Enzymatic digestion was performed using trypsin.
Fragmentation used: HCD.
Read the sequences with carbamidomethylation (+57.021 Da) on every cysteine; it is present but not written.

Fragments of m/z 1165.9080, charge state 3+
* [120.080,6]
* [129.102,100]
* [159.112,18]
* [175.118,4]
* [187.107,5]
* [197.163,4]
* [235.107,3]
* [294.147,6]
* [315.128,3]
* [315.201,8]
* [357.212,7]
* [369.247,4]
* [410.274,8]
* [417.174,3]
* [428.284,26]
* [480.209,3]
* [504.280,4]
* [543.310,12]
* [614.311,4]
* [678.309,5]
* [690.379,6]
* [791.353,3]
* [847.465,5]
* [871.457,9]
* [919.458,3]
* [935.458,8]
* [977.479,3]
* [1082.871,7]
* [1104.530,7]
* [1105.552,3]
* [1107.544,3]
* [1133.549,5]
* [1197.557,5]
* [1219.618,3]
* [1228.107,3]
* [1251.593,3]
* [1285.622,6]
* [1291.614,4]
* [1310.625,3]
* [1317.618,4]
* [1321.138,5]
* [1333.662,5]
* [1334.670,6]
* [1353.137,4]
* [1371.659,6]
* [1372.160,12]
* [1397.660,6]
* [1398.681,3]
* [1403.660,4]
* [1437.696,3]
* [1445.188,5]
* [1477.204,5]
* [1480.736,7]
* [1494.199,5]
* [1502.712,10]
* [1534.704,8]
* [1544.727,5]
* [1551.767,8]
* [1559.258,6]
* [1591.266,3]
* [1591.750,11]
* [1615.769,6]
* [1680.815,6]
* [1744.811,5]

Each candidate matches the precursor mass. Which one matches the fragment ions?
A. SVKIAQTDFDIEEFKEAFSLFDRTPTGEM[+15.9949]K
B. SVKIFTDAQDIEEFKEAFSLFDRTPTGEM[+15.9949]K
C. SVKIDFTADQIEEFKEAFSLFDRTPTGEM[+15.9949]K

C, namely SVKIDFTADQIEEFKEAFSLFDRTPTGEM[+15.9949]K. Totals of matched b and y ions: 16 for A, 18 for B and 23 for C.

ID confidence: secure
Ions assigned:
120.080: imm. F
129.102: y1-H2O
159.112: a2
187.107: b2
294.147: y2
315.128: int(ADQ)
315.201: b3
357.212: int(KID)
410.274: b4-H2O
428.284: b4
480.209: y4
504.280: int(KIDF)
543.310: b5
614.311: y6-CH4SO
678.309: y6
690.379: b6
871.457: y8-CH4SO
935.458: y8
977.479: b9
1105.552: b10
1133.549: y10-CH4SO
1197.557: y10
1251.593: y21-NH3(2+)
1285.622: y22-CH4SO(2+)
1310.625: y11
1317.618: y22(2+)
1321.138: y23-CH4SO(2+)
1333.662: y12-CH4SO
1334.670: y12-CH4SO M+1
1353.137: y23(2+)
1371.659: y24-CH4SO(2+)
1372.160: y24-CH4SO(2+) M+1
1397.660: y12
1403.660: y24(2+)
1445.188: y25-CH4SO(2+)
1477.204: y25(2+)
1480.736: y13-CH4SO
1502.712: y26-CH4SO(2+)
1534.704: y26(2+)
1544.727: y13
1551.767: y14-CH4SO
1591.266: y27(2+)
1615.769: y14
1680.815: y15-CH4SO
1744.811: y15